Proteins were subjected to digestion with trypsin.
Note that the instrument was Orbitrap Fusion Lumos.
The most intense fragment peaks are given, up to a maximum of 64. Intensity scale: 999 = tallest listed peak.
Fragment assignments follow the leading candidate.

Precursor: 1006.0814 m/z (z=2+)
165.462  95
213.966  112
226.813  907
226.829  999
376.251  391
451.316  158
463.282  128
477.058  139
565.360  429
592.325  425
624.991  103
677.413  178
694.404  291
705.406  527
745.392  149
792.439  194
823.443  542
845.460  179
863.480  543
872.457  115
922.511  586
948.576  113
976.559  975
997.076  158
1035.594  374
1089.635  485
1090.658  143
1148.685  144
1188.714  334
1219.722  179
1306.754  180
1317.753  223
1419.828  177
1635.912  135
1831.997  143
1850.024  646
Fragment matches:
376.251,b1
451.316,y1
463.282,b2
565.360,y3
592.325,b3
677.413,a4
694.404,y4
705.406,b4
792.439,b5
823.443,y5
845.460,b6-H2O
863.480,b6
922.511,y6
976.559,b7
997.076,p-H2O^2
1035.594,y7
1089.635,b8
1148.685,y8
1188.714,b9
1219.722,y9
1306.754,y10
1317.753,b10
1419.828,y11
1635.912,y13
Top candidate: (+304.21)-ASEISALIVEEGGK(+304.21) (prob. 99%)
Modifications: a TMTpro tag on the N-terminus and a TMTpro tag on K14; Elemental formula: C76[13C]14H153N17[15N]4O29; Calculated mass: 2010.1494 Da; Error: -0.6 ppm; Explained intensity: 68%; Bonds covered: 12 of 13; Precursor neutral mass: 2010.148 Da